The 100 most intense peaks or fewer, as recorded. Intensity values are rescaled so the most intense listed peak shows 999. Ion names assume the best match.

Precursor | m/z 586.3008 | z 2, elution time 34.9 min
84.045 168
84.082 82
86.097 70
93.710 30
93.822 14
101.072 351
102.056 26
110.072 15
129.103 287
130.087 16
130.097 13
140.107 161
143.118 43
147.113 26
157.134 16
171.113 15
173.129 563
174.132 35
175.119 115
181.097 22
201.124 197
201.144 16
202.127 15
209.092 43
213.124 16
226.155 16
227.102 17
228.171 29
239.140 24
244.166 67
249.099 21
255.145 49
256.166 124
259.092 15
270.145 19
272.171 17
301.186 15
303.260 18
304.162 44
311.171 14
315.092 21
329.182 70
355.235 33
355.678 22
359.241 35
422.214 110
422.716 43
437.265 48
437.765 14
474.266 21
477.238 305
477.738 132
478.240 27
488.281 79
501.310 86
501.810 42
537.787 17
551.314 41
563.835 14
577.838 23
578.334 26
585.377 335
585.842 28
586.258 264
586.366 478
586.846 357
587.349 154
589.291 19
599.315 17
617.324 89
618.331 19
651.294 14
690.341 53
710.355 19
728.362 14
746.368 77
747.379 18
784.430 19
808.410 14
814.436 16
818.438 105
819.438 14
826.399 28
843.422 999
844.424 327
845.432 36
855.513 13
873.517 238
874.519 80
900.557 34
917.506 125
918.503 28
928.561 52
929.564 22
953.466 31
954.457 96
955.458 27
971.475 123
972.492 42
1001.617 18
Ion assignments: 175.119 y1+ +R, 304.162 y2+ +E, 488.281 y3+ +K[+56.0262], 617.324 y4+ +E, 746.368 y5+ +E, 843.422 y6+ +P, 422.214 y6++, 971.475 y7+ +Q, 201.124 b2+ +SI, 329.182 b3+ +Q, 599.315 y4-H2O+, 728.362 y5-H2O+, 826.399 y6-NH3+, 953.466 y7-H2O+, 954.457 y7-NH3+, 477.238 y7-H2O++, 311.171 b3-H2O+, 173.129 a2+, 301.186 a3+, 209.092 int. PE-H2O, 227.102 int. PE, 259.092 int. EE, 84.045 imm. E-H2O, 86.097 imm. L/I, 101.072 imm. Q, 102.056 imm. E, 174.132 a2+ iso1, 202.127 b2+ iso1, 422.716 y6++ iso1, 477.738 y7-H2O++ iso1, 478.240 y7-H2O++ iso2, 618.331 y4+ iso1, 844.424 y6+ iso1, 845.432 y6+ iso2, 955.458 y7-NH3+ iso1
Match: SIQPEEK[+56.0262]ER [high, 90%]
Modifications: propionylation on K7
Chemical formula: C49H82N14O19
Precursor mass error: -0.9 ppm
Matched intensity: 51%
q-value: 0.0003
Source protein: L-aminoadipate-semialdehyde dehydrogenase-phosphopantetheinyl transferase (AASDHPPT, Q9NRN7)
Order not fixed by the main ion series: S1-I2

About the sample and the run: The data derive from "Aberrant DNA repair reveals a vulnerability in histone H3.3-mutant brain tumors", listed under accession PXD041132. Organism: Homo sapiens. Digestion protease: trypsin. Data were collected with HCD fragmentation on Q Exactive HF.